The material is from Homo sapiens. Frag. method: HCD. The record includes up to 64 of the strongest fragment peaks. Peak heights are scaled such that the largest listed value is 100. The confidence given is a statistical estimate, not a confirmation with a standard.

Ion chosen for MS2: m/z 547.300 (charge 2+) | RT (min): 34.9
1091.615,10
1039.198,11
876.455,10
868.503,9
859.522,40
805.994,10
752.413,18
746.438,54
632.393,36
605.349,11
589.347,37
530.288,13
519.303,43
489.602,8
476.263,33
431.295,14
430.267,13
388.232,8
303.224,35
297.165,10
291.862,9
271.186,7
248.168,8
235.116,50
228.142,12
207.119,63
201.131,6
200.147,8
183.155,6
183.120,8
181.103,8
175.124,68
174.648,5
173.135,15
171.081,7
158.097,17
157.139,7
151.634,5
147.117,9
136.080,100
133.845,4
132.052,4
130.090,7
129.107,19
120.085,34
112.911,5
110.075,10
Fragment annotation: 476.26 (y4), 589.35 (y5)
Leading candidate: ISTSDILSEK as its M+1 isotope
Assignment confidence: 0.60
Neutral mass: 1092.585 Da (M+1 peak)